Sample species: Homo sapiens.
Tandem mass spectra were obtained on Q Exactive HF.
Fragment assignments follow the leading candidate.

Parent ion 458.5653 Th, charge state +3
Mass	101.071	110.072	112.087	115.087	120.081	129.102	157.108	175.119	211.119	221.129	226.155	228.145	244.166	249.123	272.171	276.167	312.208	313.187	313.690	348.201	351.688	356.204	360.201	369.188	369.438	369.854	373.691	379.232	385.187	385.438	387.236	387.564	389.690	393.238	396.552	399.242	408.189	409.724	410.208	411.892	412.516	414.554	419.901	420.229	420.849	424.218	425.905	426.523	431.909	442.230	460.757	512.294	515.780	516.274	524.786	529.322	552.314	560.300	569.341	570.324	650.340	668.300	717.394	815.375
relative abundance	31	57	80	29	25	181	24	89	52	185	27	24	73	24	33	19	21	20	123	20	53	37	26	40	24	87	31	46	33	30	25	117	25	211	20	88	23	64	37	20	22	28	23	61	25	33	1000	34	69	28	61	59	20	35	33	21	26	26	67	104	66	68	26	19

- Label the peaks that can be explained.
  * 175.119 = y1 +R
* 276.167 = y2 +T
* 529.322 = y4 +PR
* 313.690 = y5^2 +P
* 228.145 = b2 +AR
* 356.204 = b3 +Q
* 157.108 = y1-H2O
* 512.294 = y4-NH3
* 348.201 = y6-H3PO4^2
* 460.757 = y8-H3PO4^2
* 524.786 = y9-H3PO4^2
* 211.119 = b2-NH3
* 650.340 = b6-H3PO4
* 425.905 = p-H3PO4^3
* 101.071 = imm. Q
* 112.087 = imm. R-NH3

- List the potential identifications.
  ARQPQS[Phospho]PPRTR - confident, 99%

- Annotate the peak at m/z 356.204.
  m/z 356.204 corresponds to b3, i.e. the first 3 residues (ARQ), charge 1+.

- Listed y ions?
  y1, y2, y4 and y5.

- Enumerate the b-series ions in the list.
  b2 and b3.